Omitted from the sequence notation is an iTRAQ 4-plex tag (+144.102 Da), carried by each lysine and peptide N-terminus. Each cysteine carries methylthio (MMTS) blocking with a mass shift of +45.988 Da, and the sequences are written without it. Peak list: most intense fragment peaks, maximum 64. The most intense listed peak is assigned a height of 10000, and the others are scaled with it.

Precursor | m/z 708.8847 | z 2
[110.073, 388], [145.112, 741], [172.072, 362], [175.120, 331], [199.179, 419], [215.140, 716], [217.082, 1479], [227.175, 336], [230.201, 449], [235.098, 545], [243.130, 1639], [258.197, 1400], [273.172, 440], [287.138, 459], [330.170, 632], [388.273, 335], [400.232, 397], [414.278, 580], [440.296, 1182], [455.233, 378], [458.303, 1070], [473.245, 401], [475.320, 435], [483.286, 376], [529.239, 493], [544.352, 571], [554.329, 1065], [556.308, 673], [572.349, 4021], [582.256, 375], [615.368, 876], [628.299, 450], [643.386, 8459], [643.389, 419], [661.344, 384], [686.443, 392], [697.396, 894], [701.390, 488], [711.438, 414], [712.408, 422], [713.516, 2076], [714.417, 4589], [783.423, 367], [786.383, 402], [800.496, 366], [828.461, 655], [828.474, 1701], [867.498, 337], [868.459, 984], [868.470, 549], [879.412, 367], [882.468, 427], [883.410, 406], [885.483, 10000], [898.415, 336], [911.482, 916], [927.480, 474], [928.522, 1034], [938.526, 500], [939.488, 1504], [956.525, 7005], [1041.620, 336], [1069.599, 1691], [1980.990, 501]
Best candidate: LVTNAANGAILES
Posterior probability: 0.99
PTMs: only the fixed ones
Formula: C58[13C]3H105N16[15N]O21
Calculated monoisotopic mass: 1415.7742 Da
Error: -13.6 ppm
Organism: Acidithiobacillus ferrooxidans
Neutral mass: 1415.755 Da
Residues whose order the peaks leave open: V2-T3, L11-S13
Ions assigned:
b1 258.197
b3 458.303
b4 572.349
b5 643.389
b6 714.417
b7 828.474
b8 885.483
b9 956.525
b10 1069.599
y2-H2O 217.082
y3-H2O 330.170
b3-H2O 440.296
b4-H2O 554.329
b6-NH3 697.396
b8-H2O 867.498
b8-NH3 868.459
b9-H2O 938.526
b9-NH3 939.488
a1 230.201
a4 544.352
internal NG 172.072
internal IL-CO 199.179
internal LE-CO 215.140
internal IL 227.175
internal LE 243.130

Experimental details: Sample from Acidithiobacillus ferrooxidans ATCC 53993. Sample conditions: strain: ATCC 53993; material: cells; itraq mix: control (114), adapted to 100 mM CdSO4 (115), 60 min shock in 75 mM CdSO4 (116). The peptides come from proteins digested with trypsin. The instrument was TripleTOF 5600.